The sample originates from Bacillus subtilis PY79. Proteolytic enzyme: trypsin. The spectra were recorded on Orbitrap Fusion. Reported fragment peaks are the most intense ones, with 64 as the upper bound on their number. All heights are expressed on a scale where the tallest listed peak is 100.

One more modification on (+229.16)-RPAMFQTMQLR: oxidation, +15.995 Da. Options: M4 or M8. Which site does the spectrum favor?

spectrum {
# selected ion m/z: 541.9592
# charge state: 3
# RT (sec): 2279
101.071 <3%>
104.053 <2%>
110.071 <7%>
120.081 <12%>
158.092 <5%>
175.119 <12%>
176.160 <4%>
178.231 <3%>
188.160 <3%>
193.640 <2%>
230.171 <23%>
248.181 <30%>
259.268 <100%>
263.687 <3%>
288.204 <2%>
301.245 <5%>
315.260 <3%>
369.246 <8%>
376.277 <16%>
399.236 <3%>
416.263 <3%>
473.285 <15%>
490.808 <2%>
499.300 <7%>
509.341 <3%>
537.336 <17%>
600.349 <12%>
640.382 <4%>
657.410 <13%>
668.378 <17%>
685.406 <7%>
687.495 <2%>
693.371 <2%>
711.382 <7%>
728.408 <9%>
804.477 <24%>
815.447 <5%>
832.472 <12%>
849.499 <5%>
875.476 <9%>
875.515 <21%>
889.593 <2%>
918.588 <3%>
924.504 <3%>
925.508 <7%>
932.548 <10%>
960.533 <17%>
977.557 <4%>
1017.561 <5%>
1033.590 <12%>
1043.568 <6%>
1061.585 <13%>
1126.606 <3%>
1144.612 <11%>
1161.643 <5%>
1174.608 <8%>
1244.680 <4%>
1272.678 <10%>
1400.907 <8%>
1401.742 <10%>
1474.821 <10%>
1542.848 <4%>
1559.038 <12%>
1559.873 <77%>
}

Supporting ion data: b5+ at 832.472, b6+ at 960.533 and b7+ at 1061.585. Fit: M8, not M4. Answer: M8 ((+229.16)-RPAMFQTM(+15.99)QLR).

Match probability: 99%
What each peak is:
y1+ +R 175.119
y2+ +L 288.204
y3+ +Q 416.263
b1++ +(+229.16)-R 193.640
b4+ +PAM 685.406
b5+ +F 832.472
b6+ +Q 960.533
b7+ +T 1061.585
y1-NH3+ 158.092
y3-NH3+ 399.236
y4-CH4SO+ 499.300
y5-CH4SO+ 600.349
y6-CH4SO+ 728.408
y7-CH4SO+ 875.476
y10-CH4SO+ 1174.608
b3-NH3+ 537.336
b4-NH3+ 668.378
b5-NH3+ 815.447
b7-H2O+ 1043.568
b8-CH4SO+ 1144.612
b9-CH4SO+ 1272.678
a4+ 657.410
a5+ 804.477
a7+ 1033.590
imm(Q) 101.071
imm(M) 104.053
imm(F) 120.081
tag ion 230.171